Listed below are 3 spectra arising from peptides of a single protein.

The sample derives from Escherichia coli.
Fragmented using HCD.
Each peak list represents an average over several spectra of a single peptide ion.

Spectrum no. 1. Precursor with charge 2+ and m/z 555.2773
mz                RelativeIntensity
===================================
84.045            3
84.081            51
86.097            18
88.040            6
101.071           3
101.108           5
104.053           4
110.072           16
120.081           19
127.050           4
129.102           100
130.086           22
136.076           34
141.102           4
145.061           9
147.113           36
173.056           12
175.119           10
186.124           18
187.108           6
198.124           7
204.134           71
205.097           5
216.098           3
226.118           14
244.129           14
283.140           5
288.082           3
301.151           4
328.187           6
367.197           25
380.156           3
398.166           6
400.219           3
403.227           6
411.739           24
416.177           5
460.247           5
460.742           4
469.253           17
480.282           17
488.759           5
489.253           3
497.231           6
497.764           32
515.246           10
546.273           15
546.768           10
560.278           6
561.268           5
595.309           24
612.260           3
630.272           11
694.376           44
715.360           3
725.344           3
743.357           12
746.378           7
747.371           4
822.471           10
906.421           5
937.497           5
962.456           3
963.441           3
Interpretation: DGN[Deamidated]KVDLYGK
Probability: 0.99
Also possible: none in contention
Assigned peaks: 147.113 y_1 | 204.134 y_2 | 367.197 y_3 | 480.282 y_4 | 595.309 y_5 | 694.376 y_6 | 822.471 y_7 | 411.739 y_7 2+ | 937.497 y_8 | 469.253 y_8 2+ | 497.764 y_9 2+ | 173.056 b_2 | 288.082 b_3 | 416.177 b_4 | 515.246 b_5 | 630.272 b_6 | 743.357 b_7 | 906.421 b_8 | 963.441 b_9 | 129.102 y_1-H2O | 130.086 y_1-NH3 | 186.124 y_2-H2O | 187.108 y_2-NH3 | 403.227 y_7-NH3 2+ | 460.247 y_8-H2O 2+ | 460.742 y_8-NH3 2+ | 488.759 y_9-H2O 2+ | 489.253 y_9-NH3 2+ | 398.166 b_4-H2O | 497.231 b_5-H2O | 612.260 b_6-H2O | 725.344 b_7-H2O | 88.040 a_1 | 145.061 a_2 | 715.360 a_7 | 546.273 precursor-H2O 2+ | 546.768 precursor-NH3 2+ | 244.129 internal N[Deamidated]K | 301.151 internal GN[Deamidated]K | 328.187 internal VDL | 400.219 internal GN[Deamidated]KV | 84.081 Imm-K-NH3 | 86.097 Imm-L/I | 101.108 Imm-K | 136.076 Imm-Y

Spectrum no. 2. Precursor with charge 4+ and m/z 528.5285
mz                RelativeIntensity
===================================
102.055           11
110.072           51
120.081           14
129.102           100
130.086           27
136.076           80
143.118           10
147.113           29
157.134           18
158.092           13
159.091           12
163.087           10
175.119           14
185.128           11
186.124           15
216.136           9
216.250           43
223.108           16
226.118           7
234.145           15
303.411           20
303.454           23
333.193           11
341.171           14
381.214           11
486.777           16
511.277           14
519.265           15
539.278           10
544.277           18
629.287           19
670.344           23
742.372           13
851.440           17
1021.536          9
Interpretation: DGNKVDLYGKAVGLHYFSK
Probability: 0.99
Also possible: none in contention
Assigned peaks: 147.113 y_1 | 234.145 y_2 | 381.214 y_3 | 544.277 y_4 | 341.171 y_5 2+ | 851.440 y_7 | 511.277 y_9 2+ | 629.287 b_6 | 742.372 b_7 | 129.102 y_1-H2O | 130.086 y_1-NH3 | 216.136 y_2-H2O | 186.124 internal GK | 110.072 Imm-H | 120.081 Imm-F | 136.076 Imm-Y

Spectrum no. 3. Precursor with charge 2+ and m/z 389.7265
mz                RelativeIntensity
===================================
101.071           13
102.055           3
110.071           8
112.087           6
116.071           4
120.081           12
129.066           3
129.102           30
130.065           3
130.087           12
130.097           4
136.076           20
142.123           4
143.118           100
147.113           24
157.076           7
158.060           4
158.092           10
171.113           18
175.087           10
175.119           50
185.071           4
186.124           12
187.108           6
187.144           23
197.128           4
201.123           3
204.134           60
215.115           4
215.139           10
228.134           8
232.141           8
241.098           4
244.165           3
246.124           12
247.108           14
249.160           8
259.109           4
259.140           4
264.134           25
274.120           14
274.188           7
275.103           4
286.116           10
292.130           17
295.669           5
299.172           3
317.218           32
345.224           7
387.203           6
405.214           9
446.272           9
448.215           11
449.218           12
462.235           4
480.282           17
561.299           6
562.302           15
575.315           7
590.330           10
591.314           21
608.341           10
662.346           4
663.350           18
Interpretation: AVQYLGK
Probability: 0.99
Also possible: none in contention
Assigned peaks: 147.113 y_1 | 204.134 y_2 | 317.218 y_3 | 480.282 y_4 | 608.341 y_5 | 171.113 b_2 | 299.172 b_3 | 462.235 b_4 | 575.315 b_5 | 129.102 y_1-H2O | 130.087 y_1-NH3 | 186.124 y_2-H2O | 187.108 y_2-NH3 | 591.314 y_5-NH3 | 143.118 a_2 | 228.134 internal VQ | 264.134 internal QY-CO | 292.130 internal QY | 405.214 internal QYL | 101.071 Imm-Q | 136.076 Imm-Y

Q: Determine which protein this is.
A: Outer membrane porin F (ompF, P02931).

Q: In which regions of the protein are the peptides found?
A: DGNKVDLYGK (29-38), DGNKVDLYGKAVGLHYFSK (29-47), AVQYLGK (176-182).

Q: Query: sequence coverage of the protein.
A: Of 362 residues, they cover 26 (7%).